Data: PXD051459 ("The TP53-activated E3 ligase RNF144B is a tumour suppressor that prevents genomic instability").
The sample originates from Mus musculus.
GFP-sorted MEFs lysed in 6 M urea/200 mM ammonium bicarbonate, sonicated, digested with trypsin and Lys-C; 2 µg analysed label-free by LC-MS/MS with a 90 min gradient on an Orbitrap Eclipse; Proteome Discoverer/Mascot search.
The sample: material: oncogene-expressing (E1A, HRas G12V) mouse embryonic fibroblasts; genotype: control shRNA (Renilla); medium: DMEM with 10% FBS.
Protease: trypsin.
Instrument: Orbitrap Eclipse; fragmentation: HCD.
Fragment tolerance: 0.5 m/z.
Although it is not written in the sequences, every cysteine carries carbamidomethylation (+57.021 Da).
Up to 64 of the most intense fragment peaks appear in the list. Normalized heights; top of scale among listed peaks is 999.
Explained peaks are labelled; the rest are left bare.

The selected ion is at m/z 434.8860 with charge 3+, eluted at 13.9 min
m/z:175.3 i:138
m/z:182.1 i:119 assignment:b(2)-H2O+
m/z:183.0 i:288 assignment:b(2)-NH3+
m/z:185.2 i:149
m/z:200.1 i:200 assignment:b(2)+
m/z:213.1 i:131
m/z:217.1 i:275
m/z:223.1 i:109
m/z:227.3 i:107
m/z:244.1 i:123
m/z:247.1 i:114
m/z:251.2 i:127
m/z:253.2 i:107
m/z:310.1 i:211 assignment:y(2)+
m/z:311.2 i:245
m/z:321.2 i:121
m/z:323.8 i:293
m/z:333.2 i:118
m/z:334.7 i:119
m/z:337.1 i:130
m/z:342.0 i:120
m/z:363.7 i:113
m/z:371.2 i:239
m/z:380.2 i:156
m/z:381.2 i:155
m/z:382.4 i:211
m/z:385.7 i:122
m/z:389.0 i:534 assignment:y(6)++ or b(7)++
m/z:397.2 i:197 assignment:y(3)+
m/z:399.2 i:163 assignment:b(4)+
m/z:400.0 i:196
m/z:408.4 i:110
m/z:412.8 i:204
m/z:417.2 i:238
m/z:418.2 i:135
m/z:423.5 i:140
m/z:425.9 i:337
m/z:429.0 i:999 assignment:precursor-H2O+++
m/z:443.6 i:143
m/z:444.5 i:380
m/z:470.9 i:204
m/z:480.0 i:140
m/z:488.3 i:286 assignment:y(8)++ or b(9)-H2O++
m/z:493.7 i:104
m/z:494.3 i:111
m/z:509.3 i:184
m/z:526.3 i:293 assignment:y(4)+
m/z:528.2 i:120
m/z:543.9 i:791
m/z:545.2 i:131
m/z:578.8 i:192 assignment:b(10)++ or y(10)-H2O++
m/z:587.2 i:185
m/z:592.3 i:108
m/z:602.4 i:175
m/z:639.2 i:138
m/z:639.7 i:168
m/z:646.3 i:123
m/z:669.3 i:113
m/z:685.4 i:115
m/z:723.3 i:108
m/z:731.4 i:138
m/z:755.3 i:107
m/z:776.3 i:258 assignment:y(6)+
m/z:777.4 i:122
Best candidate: QAQAQHLESYK
Reliability: very high
Alternatives: n/a
PTMs: none | Protein's organism: Mus musculus